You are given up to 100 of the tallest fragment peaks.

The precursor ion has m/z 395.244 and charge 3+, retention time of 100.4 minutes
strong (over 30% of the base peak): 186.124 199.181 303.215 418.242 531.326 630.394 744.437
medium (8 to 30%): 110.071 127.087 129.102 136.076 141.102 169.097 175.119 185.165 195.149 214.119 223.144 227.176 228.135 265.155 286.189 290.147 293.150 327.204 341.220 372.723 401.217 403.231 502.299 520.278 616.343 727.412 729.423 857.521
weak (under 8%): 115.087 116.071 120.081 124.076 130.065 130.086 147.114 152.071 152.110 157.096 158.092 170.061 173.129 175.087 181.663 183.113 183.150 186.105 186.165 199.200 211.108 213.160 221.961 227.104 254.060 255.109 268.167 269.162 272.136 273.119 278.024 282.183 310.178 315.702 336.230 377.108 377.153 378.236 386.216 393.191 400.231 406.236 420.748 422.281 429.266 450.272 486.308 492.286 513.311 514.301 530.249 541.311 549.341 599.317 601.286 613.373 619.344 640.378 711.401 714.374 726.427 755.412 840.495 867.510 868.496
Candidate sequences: {"NVLLNVIDRK": "99%"}
Calculated mass: 1182.7085 Da; Share of listed intensity explained: 57%; Backbone bonds with an ion: 8 of 9; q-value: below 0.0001; Protein match: Protein translocase subunit SecA 1 (secA1, P9WGP5); Location: 769-778; Observed mass: 1182.710 Da; Order not shown by the fragments: N1-V2
Matched peaks: y1-H2O at 129.102 | y1-NH3 at 130.086 | y1 at 147.114 | y2(2+) at 152.110 | internal VL-CO at 185.165 | a2 at 186.124 | internal LL-CO at 199.181 | internal VL at 213.160 | b2 at 214.119 | internal LL at 227.176 | internal LN at 228.135 | internal DR at 272.136 | y2-NH3 at 286.189 | y2 at 303.215 | b3-NH3 at 310.178 | y5(2+) at 315.702 | b3 at 327.204 | internal LLN at 341.220 | y6(2+) at 372.723 | y3-H2O at 400.231 | y3-NH3 at 401.217 | y3 at 418.242 | y7-NH3(2+) at 420.748 | b4-H2O at 422.281 | y7(2+) at 429.266 | y4-H2O at 513.311 | y4-NH3 at 514.301 | y4 at 531.326 | y5-NH3 at 613.373 | y5 at 630.394 | y6-H2O at 726.427 | y6-NH3 at 727.412 | y6 at 744.437 | y7-NH3 at 840.495 | y7 at 857.521

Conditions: The sample under study is from Mycobacterium tuberculosis H37Rv. Digested with trypsin. The measurements were made on Orbitrap Eclipse.